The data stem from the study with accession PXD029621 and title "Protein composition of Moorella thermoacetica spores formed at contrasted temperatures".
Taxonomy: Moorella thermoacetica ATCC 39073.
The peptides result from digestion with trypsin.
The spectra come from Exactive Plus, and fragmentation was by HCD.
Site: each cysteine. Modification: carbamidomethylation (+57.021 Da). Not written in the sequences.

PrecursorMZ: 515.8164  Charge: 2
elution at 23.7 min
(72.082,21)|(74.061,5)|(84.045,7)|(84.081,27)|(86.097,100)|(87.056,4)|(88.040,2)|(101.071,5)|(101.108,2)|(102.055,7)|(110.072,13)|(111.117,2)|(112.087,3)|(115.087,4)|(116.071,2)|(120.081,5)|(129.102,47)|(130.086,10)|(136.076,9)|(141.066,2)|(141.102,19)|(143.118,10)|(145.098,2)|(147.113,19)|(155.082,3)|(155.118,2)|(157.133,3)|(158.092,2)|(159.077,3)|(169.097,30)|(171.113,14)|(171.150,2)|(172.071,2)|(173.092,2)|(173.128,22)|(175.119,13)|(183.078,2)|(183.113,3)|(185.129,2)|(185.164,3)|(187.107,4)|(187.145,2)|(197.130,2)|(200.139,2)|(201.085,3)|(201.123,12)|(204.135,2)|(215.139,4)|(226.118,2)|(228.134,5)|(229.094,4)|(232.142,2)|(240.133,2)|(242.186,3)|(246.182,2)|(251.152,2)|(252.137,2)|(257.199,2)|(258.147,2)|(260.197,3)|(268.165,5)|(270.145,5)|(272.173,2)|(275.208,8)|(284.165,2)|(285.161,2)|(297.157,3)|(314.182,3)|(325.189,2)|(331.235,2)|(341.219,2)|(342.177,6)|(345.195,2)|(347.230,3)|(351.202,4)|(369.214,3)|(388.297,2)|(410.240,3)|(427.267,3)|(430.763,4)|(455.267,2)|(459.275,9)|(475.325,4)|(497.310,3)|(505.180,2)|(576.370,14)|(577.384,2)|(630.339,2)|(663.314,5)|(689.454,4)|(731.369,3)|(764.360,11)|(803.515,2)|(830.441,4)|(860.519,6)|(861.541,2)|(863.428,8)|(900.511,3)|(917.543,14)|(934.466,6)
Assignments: y_1 = 147.113 | y_2 = 275.208 | y_3 = 388.297 | y_4 = 475.325 | y_5 = 576.370 | y_6 = 689.454 | y_8 = 860.519 | y_8 2+ = 430.763 | y_9 = 917.543 | y_9 2+ = 459.275 | b_2 = 171.113 | b_3 = 228.134 | b_4 = 342.177 | y_1-H2O = 129.102 | y_1-NH3 = 130.086 | y_2-H2O = 257.199 | y_9-NH3 = 900.511 | a_2 = 143.118 | a_3 = 200.139 | a_4 = 314.182 | int(GGN) = 229.094 | T immonium = 74.061 | K-NH3 immonium = 84.081 | L/I immonium = 86.097 | N immonium = 87.056 | K immonium = 101.108
Best match: LGGNITSIKK [high, 99%]
Modifications: none; Calculated monoisotopic mass: 1029.6182 Da; Mass error: +0.0 ppm; Bonds covered: 9 of 9; Precursor neutral mass: 1029.618 Da